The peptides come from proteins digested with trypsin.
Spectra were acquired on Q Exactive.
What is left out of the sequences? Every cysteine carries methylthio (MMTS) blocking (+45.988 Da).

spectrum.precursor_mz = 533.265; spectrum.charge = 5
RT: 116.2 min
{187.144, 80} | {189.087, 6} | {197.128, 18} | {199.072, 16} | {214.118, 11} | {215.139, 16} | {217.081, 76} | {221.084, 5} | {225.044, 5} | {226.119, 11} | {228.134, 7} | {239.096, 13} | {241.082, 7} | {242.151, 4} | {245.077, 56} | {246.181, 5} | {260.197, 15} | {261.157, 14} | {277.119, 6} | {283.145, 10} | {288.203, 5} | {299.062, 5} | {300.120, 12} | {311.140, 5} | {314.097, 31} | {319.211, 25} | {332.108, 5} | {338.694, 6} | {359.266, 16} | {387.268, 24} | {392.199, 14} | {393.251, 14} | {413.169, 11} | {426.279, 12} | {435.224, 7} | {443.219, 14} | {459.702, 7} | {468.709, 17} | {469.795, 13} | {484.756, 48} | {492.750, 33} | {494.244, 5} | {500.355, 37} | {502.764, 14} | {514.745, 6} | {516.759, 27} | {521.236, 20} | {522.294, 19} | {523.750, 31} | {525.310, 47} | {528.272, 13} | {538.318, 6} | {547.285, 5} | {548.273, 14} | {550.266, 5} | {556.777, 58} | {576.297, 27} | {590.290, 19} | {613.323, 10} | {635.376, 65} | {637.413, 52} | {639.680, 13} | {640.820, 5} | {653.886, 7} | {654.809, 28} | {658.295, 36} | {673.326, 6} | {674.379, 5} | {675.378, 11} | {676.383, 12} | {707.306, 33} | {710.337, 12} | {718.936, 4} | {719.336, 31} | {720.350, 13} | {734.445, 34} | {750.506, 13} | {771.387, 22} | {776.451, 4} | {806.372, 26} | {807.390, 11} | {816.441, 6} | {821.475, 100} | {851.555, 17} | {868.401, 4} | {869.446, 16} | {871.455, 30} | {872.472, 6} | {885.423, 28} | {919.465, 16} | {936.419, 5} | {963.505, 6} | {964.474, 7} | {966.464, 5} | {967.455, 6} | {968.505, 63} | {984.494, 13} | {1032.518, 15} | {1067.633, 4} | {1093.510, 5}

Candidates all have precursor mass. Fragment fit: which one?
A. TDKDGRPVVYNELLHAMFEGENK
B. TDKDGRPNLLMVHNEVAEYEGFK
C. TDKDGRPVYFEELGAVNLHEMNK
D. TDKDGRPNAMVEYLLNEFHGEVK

C
Matched b and y ions stand at 7 for A, 2 for B, 21 for C and 4 for D.

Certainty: 0.99
Assignments:
mz,ion
189.087,a2
199.072,b2-H2O
217.081,b2
228.134,internal GAV
242.151,internal LGA
261.157,y2
392.199,y3
435.224,b8^2
443.219,y7^2
492.750,y8^2
516.759,b9^2
521.236,y4
528.272,y9^2
548.273,y10-NH3^2
556.777,y10^2
590.290,b10^2
613.323,y11^2
654.809,b11^2
658.295,y5
673.326,b6
710.337,b12-H2O^2
719.336,b12^2
771.387,y6
807.390,y14-NH3^2
868.401,y7-NH3
869.446,b8
885.423,y7
966.464,y8-H2O
967.455,y8-NH3
984.494,y8
1032.518,b9